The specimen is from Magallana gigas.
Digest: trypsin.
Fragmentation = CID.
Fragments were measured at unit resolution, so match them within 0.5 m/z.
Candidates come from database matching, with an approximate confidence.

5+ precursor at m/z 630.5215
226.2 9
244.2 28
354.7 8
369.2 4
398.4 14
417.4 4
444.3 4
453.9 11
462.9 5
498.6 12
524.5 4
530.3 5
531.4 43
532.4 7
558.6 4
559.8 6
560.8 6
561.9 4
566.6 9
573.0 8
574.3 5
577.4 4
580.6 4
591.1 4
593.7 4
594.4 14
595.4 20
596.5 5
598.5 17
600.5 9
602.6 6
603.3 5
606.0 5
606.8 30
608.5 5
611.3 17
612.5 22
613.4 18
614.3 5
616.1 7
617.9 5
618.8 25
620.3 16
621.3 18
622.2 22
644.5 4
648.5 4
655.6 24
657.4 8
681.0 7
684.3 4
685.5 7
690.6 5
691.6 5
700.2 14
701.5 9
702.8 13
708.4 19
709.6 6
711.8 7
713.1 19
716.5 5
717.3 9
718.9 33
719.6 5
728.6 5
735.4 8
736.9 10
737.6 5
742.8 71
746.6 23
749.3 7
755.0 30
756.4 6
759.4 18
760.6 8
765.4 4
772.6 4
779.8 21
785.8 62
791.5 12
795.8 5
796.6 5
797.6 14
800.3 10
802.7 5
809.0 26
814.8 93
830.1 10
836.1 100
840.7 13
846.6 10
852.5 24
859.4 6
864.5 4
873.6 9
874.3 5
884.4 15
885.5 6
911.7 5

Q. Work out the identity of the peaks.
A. 417.4 is y3 +NQR; 531.4 is y4 +N; 644.5 is y5 +L; 759.4 is y6 +D; 800.3 is y13++; 718.9 is y18+++; 742.8 is y19+++ +A; 785.8 is y20+++ +E; 814.8 is y21+++ +S; 595.4 is b5; 708.4 is b6 +L; 398.4 is b7++ +S; 498.6 is b9++ +EA; 840.7 is b15++; 836.1 is b22+++; 532.4 is y4 isotope; 596.5 is b5 isotope; 709.6 is b6 isotope; 760.6 is y6 isotope

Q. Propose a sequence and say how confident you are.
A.
  HLESQLSEANAKIEEANRQIQDLNNQR (confident, 99%)